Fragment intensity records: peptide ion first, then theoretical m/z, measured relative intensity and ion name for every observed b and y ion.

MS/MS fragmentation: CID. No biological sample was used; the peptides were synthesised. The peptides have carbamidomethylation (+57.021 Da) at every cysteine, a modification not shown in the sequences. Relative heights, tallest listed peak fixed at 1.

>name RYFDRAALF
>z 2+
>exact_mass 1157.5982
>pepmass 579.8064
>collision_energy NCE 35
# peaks
    166.086|0.06 [y1]
    279.170|0.18 [y2]
    289.176|0.01 [y5 2+]
    291.637|0.01 [b4 2+]
    320.172|0.22 [b2]
    350.207|0.03 [y3]
    369.688|0.44 [b5 2+]
    405.206|0.12 [b6 2+]
    420.224|0.02 [y7 2+]
    421.245|0.07 [y4]
    440.725|0.61 [b7 2+]
    467.240|0.35 [b3]
    497.267|1.00 [b8 2+]
    501.756|0.02 [y8 2+]
    582.267|0.07 [b4]
    692.373|0.13 [y6]
    738.368|0.04 [b5]
    809.405|0.01 [b6]
    839.441|0.22 [y7]
    880.442|0.03 [b7]
    993.526|0.05 [b8]
    1002.504|0.47 [y8]

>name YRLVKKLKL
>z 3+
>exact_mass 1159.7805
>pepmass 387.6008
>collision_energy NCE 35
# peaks
    132.102|0.20 [y1]
    160.589|0.01 [b2 2+]
    187.144|0.03 [y3 2+]
    217.132|0.01 [b3 2+]
    251.192|0.10 [y4 2+]
    260.197|0.09 [y2]
    266.666|0.02 [b4 2+]
    315.239|0.07 [y5 2+]
    320.172|0.06 [b2]
    330.713|0.17 [b5 2+]
    364.773|0.07 [y6 2+]
    373.281|0.23 [y3]
    394.761|0.07 [b6 2+]
    421.315|0.02 [y7 2+]
    433.256|0.14 [b3]
    451.303|0.26 [b7 2+]
    499.366|0.04 [y8 2+]
    501.376|0.32 [y4]
    515.350|1.00 [b8 2+]
    532.324|0.34 [b4]
    629.471|0.09 [y5]
    660.419|0.23 [b5]
    728.539|0.01 [y6]
    788.514|0.06 [b6]
    901.598|0.06 [b7]

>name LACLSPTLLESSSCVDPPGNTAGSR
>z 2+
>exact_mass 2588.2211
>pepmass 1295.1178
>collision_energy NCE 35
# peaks
    390.210|0.01 [y4]
    491.257|0.01 [y5]
    545.275|0.01 [b5]
    605.300|0.01 [y6]
    615.780|0.01 [y12 2+]
    642.328|0.01 [b6]
    659.296|0.01 [y13 2+]
    662.322|0.02 [y7]
    743.376|0.01 [b7]
    759.374|0.04 [y8]
    856.427|1.00 [y9]
    856.460|1.00 [b8]
    867.392|0.01 [y17 2+]
    923.934|0.01 [y18 2+]
    969.544|0.03 [b9]
    971.454|0.08 [y10]
    974.457|0.01 [y19 2+]
    1022.984|0.02 [y20 2+]
    1066.500|0.02 [y21 2+]
    1070.522|0.03 [y11]
    1098.586|0.04 [b10]
    1185.618|0.02 [b11]
    1203.057|0.03 [y23 2+]
    1230.553|0.09 [y12]
    1238.576|0.01 [y24 2+]
    1272.650|0.03 [b12]
    1317.585|0.04 [y13]
    1359.682|0.01 [b13]
    1404.617|0.05 [y14]
    1491.649|0.09 [y15]
    1519.713|0.02 [b14]
    1618.781|0.08 [b15]
    1620.692|0.06 [y16]
    1733.776|0.54 [y17]
    1733.808|0.54 [b16]
    1830.861|0.01 [b17]
    1846.860|0.02 [y18]
    1927.914|0.01 [b18]
    1947.908|0.01 [y19]
    1984.935|0.01 [b19]

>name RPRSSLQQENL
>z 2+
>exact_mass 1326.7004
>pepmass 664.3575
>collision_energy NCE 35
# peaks
    246.145|0.02 [y2]
    254.161|0.16 [b2]
    349.209|0.01 [b6 2+]
    375.187|0.04 [y3]
    410.262|0.04 [b3]
    413.238|0.04 [b7 2+]
    477.267|0.10 [b8 2+]
    497.294|0.02 [b4]
    503.246|0.05 [y4]
    541.789|0.49 [b9 2+]
    598.810|1.00 [b10 2+]
    631.305|0.02 [y5]
    697.410|0.01 [b6]
    744.389|0.02 [y6]
    825.469|0.02 [b7]
    918.453|0.02 [y8]
    1074.554|0.15 [y9]
    1082.570|0.02 [b9]
    1171.607|0.07 [y10]

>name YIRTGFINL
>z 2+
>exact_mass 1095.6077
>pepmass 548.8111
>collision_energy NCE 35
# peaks
    246.145|0.37 [y2]
    267.655|0.01 [b4 2+]
    277.155|0.11 [b2]
    296.166|0.01 [b5 2+]
    359.229|0.11 [y3]
    369.700|0.01 [b6 2+]
    426.242|0.12 [b7 2+]
    433.256|0.30 [b3]
    467.279|0.01 [y8 2+]
    483.264|0.67 [b8 2+]
    506.297|0.04 [y4]
    534.303|0.04 [b4]
    563.319|0.01 [y5]
    591.325|0.06 [b5]
    664.366|0.19 [y6]
    738.393|0.31 [b6]
    820.468|0.34 [y7]
    851.477|1.00 [b7]
    933.552|0.01 [y8]
    965.520|0.17 [b8]